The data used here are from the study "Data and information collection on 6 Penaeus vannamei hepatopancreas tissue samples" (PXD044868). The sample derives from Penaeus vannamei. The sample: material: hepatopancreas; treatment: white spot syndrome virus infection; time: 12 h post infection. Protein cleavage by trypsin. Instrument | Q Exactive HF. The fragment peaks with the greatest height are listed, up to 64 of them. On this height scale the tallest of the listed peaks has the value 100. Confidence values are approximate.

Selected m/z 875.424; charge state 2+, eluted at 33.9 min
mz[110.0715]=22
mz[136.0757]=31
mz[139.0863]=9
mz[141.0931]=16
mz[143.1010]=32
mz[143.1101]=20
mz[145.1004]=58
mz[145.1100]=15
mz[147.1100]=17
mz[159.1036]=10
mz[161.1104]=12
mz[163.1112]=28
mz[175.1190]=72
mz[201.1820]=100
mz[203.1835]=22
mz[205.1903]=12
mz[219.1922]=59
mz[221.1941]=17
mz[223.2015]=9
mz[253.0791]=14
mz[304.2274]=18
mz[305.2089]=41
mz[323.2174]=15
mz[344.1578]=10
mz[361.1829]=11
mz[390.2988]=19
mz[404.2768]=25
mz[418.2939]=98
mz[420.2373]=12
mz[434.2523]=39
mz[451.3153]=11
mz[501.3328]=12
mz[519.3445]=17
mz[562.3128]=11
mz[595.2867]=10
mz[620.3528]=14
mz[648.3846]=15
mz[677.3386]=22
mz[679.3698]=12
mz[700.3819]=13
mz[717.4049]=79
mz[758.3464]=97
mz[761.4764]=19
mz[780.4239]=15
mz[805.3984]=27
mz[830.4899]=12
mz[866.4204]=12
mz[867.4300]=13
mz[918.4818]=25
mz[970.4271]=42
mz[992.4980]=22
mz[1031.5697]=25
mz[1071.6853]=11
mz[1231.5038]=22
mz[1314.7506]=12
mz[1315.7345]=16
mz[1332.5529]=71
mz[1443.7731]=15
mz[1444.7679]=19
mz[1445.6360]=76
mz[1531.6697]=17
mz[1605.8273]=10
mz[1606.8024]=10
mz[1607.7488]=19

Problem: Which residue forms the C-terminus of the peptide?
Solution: Arginine, written R.

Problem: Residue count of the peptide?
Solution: 12 residues in total.

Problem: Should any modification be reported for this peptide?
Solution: Yep: an iTRAQ 8-plex tag on the N-terminus and carbamidomethylation on C3.

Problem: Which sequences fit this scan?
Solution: (itraq8)-LTC(cam)TPDYAYGER [very high]

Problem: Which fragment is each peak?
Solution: imm. Y at 136.08 | y1 at 175.12 | y3-NH3 at 344.16 | y3 at 361.18 | a1 at 390.30 | b1 at 418.29 | b2-H2O at 501.33 | b2 at 519.34 | y5 at 595.29 | b3 at 679.37 | y6 at 758.35 | b4 at 780.42 | p-H2O²⁺ at 866.42 | y8 at 970.43 | b6 at 992.50 | y10 at 1231.50 | y11 at 1332.55
Apparently also in the isolation window: (itraq8)-EGADQIIPPPGPPR (2+, m/z 874.49): b3 at 562.31 | y6 at 620.35 | b4 at 677.34 | y7 at 717.40 | b5 at 805.40 | y8 at 830.49 | b6 at 918.48 | b7 at 1031.57